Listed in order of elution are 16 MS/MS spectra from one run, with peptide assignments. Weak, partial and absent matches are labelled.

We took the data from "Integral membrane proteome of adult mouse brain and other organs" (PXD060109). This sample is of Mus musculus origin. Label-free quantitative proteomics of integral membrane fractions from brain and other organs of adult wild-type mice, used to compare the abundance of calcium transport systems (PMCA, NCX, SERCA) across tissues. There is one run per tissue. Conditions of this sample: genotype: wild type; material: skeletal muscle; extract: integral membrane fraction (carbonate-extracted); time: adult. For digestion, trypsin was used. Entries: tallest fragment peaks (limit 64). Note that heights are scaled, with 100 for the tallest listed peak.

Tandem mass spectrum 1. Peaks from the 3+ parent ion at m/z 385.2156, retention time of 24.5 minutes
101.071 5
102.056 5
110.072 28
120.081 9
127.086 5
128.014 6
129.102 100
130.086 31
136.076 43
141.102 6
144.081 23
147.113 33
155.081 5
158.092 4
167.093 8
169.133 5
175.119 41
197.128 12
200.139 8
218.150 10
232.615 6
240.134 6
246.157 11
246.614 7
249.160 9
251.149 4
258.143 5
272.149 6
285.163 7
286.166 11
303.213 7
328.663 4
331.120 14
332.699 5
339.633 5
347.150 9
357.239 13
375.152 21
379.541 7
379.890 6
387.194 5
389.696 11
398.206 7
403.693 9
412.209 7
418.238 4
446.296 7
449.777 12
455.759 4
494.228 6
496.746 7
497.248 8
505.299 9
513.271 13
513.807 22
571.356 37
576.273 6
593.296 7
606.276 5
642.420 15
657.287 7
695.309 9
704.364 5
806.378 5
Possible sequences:
1) KDAH[Carbamidomethyl]SNLLAK (0.65)
Peak labels:
y1: 147.113
y2: 218.150
y8²⁺: 455.759
y9²⁺: 513.271
b7²⁺: 412.209
y1-H2O: 129.102
y1-NH3: 130.086
y2-H2O: 200.139
b4-NH3²⁺: 246.614
b6-NH3²⁺: 347.150
b7-NH3: 806.378
b7-NH3²⁺: 403.693
p-NH3³⁺: 379.541
immonium H: 110.072

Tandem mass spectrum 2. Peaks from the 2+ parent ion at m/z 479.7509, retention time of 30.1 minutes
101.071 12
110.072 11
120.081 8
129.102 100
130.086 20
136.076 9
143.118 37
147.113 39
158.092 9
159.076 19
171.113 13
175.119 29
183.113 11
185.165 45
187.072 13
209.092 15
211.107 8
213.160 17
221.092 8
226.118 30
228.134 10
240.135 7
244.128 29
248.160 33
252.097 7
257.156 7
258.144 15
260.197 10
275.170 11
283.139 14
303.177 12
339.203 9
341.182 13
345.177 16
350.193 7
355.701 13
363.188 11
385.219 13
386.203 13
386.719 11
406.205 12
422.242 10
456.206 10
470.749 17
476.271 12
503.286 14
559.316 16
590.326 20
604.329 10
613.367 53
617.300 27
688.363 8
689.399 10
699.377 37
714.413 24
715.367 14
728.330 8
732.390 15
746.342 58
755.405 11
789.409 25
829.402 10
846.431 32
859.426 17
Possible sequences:
1) VLENAEGAR (0.85)
Peak labels:
y1: 175.119
y3: 303.177
y6: 617.300
y7: 746.342
y8: 859.426
b2: 213.160
y1-NH3: 158.092
y7-H2O: 728.330
a2: 185.165
p-H2O²⁺: 470.749

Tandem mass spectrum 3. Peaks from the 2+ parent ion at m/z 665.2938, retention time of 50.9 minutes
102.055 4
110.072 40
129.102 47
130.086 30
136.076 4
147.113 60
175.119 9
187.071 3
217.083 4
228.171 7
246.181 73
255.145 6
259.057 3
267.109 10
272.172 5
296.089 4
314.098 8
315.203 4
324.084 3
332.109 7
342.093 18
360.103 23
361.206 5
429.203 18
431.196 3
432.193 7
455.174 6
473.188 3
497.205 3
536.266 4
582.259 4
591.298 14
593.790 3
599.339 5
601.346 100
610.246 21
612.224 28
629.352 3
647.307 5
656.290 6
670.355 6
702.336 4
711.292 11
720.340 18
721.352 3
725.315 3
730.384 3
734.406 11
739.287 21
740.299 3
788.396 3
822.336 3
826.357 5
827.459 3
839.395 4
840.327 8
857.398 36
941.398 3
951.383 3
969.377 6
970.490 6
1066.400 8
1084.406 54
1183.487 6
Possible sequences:
1) [Formyl]-DDTLHETEDVK (0.90)
Peak labels:
y1: 147.113
y2: 246.181
y3: 361.206
y5: 591.298
y6: 720.340
y7: 857.398
y7²⁺: 429.203
y8: 970.490
y9²⁺: 536.266
b2: 259.057
b3: 360.103
b4: 473.188
b5: 610.246
b6: 739.287
b8: 969.377
b9: 1084.406
y1-H2O: 129.102
y1-NH3: 130.086
y2-H2O: 228.171
y6-H2O: 702.336
y7-H2O: 839.395
b3-H2O: 342.093
b4-H2O: 455.174
b9-H2O: 1066.400
a3: 332.109
a6: 711.292
p-H2O²⁺: 656.290
internal DT: 217.083
internal HE: 267.109
immonium E: 102.055
immonium H: 110.072

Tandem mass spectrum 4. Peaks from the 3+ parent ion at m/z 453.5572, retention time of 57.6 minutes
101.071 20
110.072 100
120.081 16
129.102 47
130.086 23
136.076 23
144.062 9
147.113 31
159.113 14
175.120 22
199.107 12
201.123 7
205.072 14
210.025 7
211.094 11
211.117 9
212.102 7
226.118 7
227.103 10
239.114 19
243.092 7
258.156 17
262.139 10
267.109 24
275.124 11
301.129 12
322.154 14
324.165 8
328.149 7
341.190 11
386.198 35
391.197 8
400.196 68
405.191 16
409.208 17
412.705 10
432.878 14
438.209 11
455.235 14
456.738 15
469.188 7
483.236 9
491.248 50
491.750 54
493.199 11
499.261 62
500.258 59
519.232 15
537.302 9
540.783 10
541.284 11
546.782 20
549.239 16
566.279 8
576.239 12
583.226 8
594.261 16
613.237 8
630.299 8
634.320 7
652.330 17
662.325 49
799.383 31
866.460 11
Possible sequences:
1) [Formyl]-THPETLDKFDK (0.80)
2) T[Formyl]HPETLDKFDK (0.05)
Peak labels, taking the likeliest candidate:
y1: 147.113
y2: 262.139
y3: 409.208
y4: 537.302
y5: 652.330
y7: 866.460
y9²⁺: 546.782
b2: 267.109
b4: 493.199
y1-H2O: 129.102
y1-NH3: 130.086
y3-H2O: 391.197
y5-H2O: 634.320
b5-H2O: 576.239
a2: 239.114
internal PET: 328.149
immonium H: 110.072
immonium F: 120.081

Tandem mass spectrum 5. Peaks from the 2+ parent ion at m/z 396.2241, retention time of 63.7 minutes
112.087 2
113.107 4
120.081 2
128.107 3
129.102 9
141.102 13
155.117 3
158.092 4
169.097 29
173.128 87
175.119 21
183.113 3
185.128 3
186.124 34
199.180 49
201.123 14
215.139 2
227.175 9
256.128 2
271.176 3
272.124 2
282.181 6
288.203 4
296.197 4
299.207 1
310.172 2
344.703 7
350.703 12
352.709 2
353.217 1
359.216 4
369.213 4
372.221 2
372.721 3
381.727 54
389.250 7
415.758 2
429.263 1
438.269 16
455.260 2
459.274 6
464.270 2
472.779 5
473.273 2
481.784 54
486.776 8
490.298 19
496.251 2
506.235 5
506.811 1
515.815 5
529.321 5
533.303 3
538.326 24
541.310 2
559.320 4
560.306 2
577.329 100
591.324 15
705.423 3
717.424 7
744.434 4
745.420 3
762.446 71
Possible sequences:
1) SLLT[Dehydrated]YGR (0.35)
Peak labels:
y1: 175.119
y5: 591.324
y6²⁺: 352.709
b2: 201.123
b5: 560.306
y1-NH3: 158.092
b2-H2O: 183.113
b3-H2O: 296.197
a2: 173.128
immonium R-NH3: 112.087

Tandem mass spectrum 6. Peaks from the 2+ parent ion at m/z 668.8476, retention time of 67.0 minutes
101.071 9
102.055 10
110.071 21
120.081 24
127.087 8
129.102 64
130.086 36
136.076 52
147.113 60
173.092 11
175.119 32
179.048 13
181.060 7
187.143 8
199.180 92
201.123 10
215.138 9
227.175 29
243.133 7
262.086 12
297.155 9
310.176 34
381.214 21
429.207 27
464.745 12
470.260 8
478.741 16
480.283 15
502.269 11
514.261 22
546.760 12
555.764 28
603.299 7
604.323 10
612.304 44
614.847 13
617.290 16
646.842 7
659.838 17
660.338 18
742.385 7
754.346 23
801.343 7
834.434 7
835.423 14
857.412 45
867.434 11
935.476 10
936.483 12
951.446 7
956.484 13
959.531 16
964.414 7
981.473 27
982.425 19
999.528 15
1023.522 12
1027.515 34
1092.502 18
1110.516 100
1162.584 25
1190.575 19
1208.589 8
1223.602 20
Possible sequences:
1) IIENLHDVAYK and a sodium ion in place of a proton (+21.982 Da), position not fixed by the fragments (0.90)
Peak labels:
y1: 147.113
y2: 310.176
y3: 381.214
y4: 480.283
y5: 617.290
y6: 754.346
y7: 867.434
y8: 981.473
y9: 1110.516
y9²⁺: 555.764
y10: 1223.602
y10²⁺: 612.304
b2: 227.175
b4: 470.260
b7: 857.412
b7²⁺: 429.207
b8: 956.484
b8²⁺: 478.741
b9: 1027.515
b9²⁺: 514.261
b10: 1190.575
y1-H2O: 129.102
y1-NH3: 130.086
y9-H2O: 1092.502
y9-H2O²⁺: 546.760
y10-H2O²⁺: 603.299
a2: 199.180
a9: 999.528
a10: 1162.584
p-H2O²⁺: 659.838
p-NH3²⁺: 660.338
internal IE-CO: 215.138
internal IE: 243.133
immonium E: 102.055
immonium H: 110.071
immonium Y: 136.076

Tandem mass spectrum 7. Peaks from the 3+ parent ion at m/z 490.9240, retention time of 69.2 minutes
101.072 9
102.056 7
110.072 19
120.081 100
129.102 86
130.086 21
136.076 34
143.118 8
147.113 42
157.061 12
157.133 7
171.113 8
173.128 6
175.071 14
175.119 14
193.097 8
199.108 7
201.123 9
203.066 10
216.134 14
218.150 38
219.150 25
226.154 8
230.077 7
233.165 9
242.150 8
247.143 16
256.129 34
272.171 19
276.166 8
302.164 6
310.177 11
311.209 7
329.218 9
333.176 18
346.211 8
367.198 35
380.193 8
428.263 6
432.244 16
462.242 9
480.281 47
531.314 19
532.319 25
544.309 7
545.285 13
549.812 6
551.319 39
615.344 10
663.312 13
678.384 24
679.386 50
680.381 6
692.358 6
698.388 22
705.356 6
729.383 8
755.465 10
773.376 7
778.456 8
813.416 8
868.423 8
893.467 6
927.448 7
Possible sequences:
1) SKLSQNN[Deamidated]FALGYK (0.90)
2) SKLSQN[Deamidated]NFALGYK (0.10)
Peak labels, taking the likeliest candidate:
y1: 147.113
y2: 310.177
y3: 367.198
y4: 480.281
y5: 551.319
y5²⁺: 276.166
y6: 698.388
y7: 813.416
y8: 927.448
b2: 216.134
b3: 329.218
b5: 544.309
b7: 773.376
y1-H2O: 129.102
y1-NH3: 130.086
b2-NH3: 199.108
b3-H2O: 311.209
internal ALG: 242.150
immonium Q: 101.072
immonium F: 120.081
immonium Y: 136.076

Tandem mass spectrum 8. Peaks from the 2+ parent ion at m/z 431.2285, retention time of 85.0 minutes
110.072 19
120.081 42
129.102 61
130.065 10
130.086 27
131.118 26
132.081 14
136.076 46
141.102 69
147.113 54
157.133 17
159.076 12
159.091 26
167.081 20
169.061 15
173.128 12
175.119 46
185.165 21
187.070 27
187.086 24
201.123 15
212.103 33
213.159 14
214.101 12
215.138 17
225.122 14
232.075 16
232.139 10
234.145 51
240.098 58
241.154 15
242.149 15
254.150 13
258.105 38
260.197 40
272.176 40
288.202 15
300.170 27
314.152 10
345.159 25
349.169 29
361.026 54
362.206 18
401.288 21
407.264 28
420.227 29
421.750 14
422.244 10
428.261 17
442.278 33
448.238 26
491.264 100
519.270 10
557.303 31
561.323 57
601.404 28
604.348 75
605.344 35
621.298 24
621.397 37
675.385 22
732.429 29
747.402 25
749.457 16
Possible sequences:
1) [Formyl]-ASALAC[Carbamidomethyl]LK (0.75)
2) AS[Formyl]ALAC[Carbamidomethyl]LK (0.10)
Peak labels, taking the likeliest candidate:
y1: 147.113
y2: 260.197
y3: 420.227
y4: 491.264
y5: 604.348
y6: 675.385
b2: 187.070
b3: 258.105
y1-H2O: 129.102
y1-NH3: 130.086
b2-H2O: 169.061
b3-H2O: 240.098
a2: 159.076
internal LAC[Carbamidomethyl]: 345.159

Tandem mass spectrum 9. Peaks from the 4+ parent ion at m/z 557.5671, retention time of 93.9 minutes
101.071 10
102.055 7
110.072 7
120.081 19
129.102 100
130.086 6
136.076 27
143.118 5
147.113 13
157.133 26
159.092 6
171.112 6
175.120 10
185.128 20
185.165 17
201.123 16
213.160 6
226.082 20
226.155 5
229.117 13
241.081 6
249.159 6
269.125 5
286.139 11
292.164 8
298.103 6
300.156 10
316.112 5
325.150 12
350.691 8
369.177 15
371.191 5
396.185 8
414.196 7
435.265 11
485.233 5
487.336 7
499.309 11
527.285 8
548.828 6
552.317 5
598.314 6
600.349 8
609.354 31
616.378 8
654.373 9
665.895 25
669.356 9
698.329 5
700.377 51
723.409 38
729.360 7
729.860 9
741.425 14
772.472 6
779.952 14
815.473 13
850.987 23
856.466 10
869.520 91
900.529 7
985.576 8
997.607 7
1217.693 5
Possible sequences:
1) IAS[Formyl]QVAALDLGYKPGVEAIRK (0.85)
2) [Formyl]-IASQVAALDLGYKPGVEAIRK (0.05)
Peak labels, taking the likeliest candidate:
y1: 147.113
y4: 487.336
y5: 616.378
y7: 772.472
y8: 869.520
y8²⁺: 435.265
y9: 997.607
y9²⁺: 499.309
y11: 1217.693
y11²⁺: 609.354
y12²⁺: 665.895
y13²⁺: 723.409
y14²⁺: 779.952
y15²⁺: 815.473
y16²⁺: 850.987
y17²⁺: 900.529
b2: 185.128
b3: 300.156
b5: 527.285
b6: 598.314
b7: 669.356
y1-H2O: 129.102
y1-NH3: 130.086
y11-H2O²⁺: 600.349
a2: 157.133
internal VA-CO: 143.118
internal VA: 171.112
internal LD-CO: 201.123
internal KP: 226.155
internal LD: 229.117
internal DLG: 286.139
internal YK: 292.164
internal AALD: 371.191
internal AS[Formyl]QV: 414.196
immonium Q: 101.071
immonium E: 102.055
immonium Y: 136.076

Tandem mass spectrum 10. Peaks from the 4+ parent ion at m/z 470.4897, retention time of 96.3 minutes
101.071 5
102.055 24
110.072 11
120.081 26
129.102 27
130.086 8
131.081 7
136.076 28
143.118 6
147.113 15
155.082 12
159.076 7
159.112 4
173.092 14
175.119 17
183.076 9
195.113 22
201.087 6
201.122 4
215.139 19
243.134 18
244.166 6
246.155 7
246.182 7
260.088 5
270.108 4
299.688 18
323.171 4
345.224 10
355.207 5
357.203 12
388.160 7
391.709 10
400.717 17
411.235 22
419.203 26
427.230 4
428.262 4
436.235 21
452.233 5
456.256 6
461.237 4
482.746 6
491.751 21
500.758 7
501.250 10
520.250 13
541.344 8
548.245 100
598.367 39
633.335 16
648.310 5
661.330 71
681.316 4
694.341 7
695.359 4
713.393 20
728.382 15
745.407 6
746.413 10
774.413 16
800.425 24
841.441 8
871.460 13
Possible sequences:
1) ILQDYRNPLMEMEPK at M+2 (0.55)
Peak labels:
y1: 147.113
y2: 244.166
b5: 633.335
b7²⁺: 452.233
b8²⁺: 500.758
y1-H2O: 129.102
y1-NH3: 130.086
b8-H2O²⁺: 491.751
immonium Q: 101.071
immonium E: 102.055
immonium Y: 136.076

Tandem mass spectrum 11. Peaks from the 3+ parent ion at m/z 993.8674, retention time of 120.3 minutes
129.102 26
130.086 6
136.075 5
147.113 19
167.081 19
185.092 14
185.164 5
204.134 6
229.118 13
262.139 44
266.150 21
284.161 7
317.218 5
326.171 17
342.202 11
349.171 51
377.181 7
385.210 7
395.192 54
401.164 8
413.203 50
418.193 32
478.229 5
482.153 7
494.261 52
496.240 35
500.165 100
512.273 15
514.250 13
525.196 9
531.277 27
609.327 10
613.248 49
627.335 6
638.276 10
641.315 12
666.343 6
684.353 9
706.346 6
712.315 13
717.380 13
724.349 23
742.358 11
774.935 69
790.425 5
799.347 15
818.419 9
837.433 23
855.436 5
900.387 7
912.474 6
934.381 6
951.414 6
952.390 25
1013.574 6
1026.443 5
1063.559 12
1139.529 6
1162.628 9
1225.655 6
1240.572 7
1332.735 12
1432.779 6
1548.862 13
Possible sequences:
1) K[Formyl]NM[Oxidation]LFSGTNIAAGKAVGIVATTGVSTEIGK (0.35)
Peak labels:
y1: 147.113
y2: 204.134
y3: 317.218
y8: 790.425
y11: 1063.559
y12: 1162.628
y14: 1332.735
b2²⁺: 136.075
y1-NH3: 130.086
a1: 129.102

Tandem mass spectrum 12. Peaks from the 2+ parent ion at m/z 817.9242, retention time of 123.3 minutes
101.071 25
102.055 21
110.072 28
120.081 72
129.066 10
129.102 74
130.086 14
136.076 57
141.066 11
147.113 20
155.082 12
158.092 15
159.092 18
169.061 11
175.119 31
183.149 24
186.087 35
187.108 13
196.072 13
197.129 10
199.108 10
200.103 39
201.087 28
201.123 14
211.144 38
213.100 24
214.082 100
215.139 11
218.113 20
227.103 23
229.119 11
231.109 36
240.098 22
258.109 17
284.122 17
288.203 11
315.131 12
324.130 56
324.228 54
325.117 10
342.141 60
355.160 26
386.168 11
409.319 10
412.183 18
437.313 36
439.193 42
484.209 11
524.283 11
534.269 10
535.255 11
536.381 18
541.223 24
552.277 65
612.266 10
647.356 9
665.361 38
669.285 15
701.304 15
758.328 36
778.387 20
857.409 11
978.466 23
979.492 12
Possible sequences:
1) [Formyl]-NAQPLLLVGPEQEQA (0.90)
Peak labels:
y2: 218.113
y6: 701.304
y7: 758.328
b2: 214.082
b3: 342.141
b4: 439.193
b5: 552.277
b6: 665.361
y2-H2O: 200.103
y2-NH3: 201.087
b2-H2O: 196.072
b3-H2O: 324.130
b3-NH3: 325.117
b5-H2O: 534.269
b5-NH3: 535.255
b6-H2O: 647.356
a2: 186.087
a5: 524.283
internal GPE: 284.122
internal PLL: 324.228
internal PEQ: 355.160
internal QEQ: 386.168
internal GPEQ: 412.183
internal PLLL: 437.313
internal PLLLV: 536.381
internal PEQEQ: 612.266
immonium Q: 101.071
immonium E: 102.055

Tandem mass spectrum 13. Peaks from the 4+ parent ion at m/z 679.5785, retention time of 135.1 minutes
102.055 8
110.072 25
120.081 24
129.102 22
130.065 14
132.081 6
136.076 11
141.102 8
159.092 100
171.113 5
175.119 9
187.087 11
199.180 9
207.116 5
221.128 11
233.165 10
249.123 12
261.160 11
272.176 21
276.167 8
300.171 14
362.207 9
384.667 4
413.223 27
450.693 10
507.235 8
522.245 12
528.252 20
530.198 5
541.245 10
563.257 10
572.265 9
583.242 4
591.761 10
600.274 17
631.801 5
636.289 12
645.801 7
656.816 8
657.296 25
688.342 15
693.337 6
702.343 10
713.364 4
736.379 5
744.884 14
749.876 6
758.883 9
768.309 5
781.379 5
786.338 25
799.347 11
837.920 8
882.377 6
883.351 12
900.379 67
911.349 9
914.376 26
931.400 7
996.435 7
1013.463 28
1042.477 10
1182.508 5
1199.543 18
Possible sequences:
1) [Formyl]-GIWHNYDKTFLIWINEEDHTR (0.85)
Peak labels:
y1: 175.119
y2: 276.167
y3: 413.223
y3²⁺: 207.116
y4: 528.252
y5: 657.296
y6: 786.338
y7: 900.379
y7²⁺: 450.693
y8: 1013.463
y8²⁺: 507.235
y9: 1199.543
y9²⁺: 600.274
y10²⁺: 656.816
y11²⁺: 713.364
b4: 522.245
b5: 636.289
b6: 799.347
b7: 914.376
b8: 1042.477
b9²⁺: 572.265
b10²⁺: 645.801
b11²⁺: 702.343
b12²⁺: 758.883
y6-H2O²⁺: 384.667
y7-H2O: 882.377
y7-NH3: 883.351
y8-NH3: 996.435
y9-NH3: 1182.508
y9-NH3²⁺: 591.761
b9-H2O²⁺: 563.257
b11-H2O²⁺: 693.337
b12-H2O²⁺: 749.876
a2: 171.113
internal TF-CO: 221.128
internal FL-CO: 233.165
internal TF: 249.123
internal FL: 261.160
internal IW-CO: 272.176
internal IW: 300.171
internal TFL: 362.207
internal HNYD: 530.198
immonium E: 102.055
immonium H: 110.072
immonium F: 120.081
immonium Y: 136.076
immonium W: 159.092

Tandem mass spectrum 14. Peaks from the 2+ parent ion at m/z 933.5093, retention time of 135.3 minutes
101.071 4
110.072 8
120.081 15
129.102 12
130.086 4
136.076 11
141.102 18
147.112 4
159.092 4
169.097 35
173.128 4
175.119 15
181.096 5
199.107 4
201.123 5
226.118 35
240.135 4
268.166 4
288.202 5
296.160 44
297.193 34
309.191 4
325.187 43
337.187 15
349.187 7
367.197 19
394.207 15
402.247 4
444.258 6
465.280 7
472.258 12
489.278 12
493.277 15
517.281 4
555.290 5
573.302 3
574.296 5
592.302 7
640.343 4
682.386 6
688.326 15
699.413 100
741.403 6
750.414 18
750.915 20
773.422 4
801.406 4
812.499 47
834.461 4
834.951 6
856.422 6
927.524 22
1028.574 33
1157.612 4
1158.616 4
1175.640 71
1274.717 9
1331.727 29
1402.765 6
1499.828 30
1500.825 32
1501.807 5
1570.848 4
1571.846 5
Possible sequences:
1) [Formyl]-VAPAPAGVFTDIPISNIR (0.75)
Peak labels:
y1: 175.119
y2: 288.202
y3: 402.247
y4: 489.278
y6: 699.413
y7: 812.499
y8: 927.524
y9: 1028.574
y10: 1175.640
y11: 1274.717
y12: 1331.727
y13: 1402.765
y14: 1499.828
y14²⁺: 750.414
y15: 1570.848
y16²⁺: 834.461
b2: 199.107
b3: 296.160
b4: 367.197
b7: 592.302
y6-NH3: 682.386
y10-NH3: 1158.616
y14-H2O²⁺: 741.403
b2-H2O: 181.096
b4-H2O: 349.187
b6-H2O: 517.281
b7-H2O: 574.296
a3: 268.166
internal AP-CO: 141.102
internal AP: 169.097
internal IS-CO: 173.128
internal IS: 201.123
internal PAG: 226.118
internal APA: 240.135
internal PAGV: 325.187
internal APAP: 337.187
internal PAPAG: 394.207
internal PAGVF: 472.258
internal PAPAGV: 493.277
internal PAGVFT: 573.302
immonium F: 120.081
y14²⁺+i: 750.915
y14+i: 1500.825
y15+i: 1571.846

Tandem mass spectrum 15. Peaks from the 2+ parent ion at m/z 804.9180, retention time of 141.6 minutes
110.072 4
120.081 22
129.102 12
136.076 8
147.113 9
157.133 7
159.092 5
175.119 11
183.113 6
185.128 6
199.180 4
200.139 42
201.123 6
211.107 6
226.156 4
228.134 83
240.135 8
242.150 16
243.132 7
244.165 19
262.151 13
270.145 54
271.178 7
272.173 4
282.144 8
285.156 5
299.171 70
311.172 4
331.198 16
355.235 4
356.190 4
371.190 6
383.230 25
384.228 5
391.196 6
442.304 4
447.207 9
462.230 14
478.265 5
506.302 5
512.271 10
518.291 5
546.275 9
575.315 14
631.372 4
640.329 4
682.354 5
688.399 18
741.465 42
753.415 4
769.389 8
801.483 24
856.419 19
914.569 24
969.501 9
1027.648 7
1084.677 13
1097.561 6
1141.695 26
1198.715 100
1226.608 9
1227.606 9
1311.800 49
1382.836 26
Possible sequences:
1) [Formyl]-QIIEQLSSGFFSPK (0.90)
Peak labels:
y1: 147.113
y2: 244.165
y3: 331.198
y4: 478.265
y6: 682.354
y7: 769.389
y8: 856.419
y9: 969.501
y10: 1097.561
y11: 1226.608
b2: 270.145
b3: 383.230
b4: 512.271
b5: 640.329
b6: 753.415
y1-H2O: 129.102
y2-H2O: 226.156
a2: 242.150
a3: 355.235
internal IEQ: 371.190
immonium F: 120.081
y11+i: 1227.606

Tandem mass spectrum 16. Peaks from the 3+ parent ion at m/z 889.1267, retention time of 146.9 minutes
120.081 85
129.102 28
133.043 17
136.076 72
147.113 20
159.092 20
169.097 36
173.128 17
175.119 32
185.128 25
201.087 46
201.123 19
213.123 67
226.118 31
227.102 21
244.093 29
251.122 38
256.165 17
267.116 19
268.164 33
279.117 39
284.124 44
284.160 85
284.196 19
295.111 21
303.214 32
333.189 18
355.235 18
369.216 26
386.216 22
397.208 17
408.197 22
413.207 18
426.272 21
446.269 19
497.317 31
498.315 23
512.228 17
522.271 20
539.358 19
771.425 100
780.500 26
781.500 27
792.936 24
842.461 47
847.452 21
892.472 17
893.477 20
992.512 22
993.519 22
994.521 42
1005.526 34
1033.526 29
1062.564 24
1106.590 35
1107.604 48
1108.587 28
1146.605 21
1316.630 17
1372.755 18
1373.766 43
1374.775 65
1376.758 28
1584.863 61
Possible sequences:
1) [Formyl]-ALAEEPQNSLPDIIIWMLQGDKR (0.85)
Peak labels:
y1: 175.119
y2: 303.214
y7: 847.452
y8: 1033.526
y9: 1146.605
y11: 1372.755
y13: 1584.863
y13²⁺: 792.936
y18²⁺: 1062.564
b2: 213.123
b3: 284.160
b4: 413.207
y17-NH3²⁺: 1005.526
a2: 185.128
a3: 256.165
immonium W: 159.092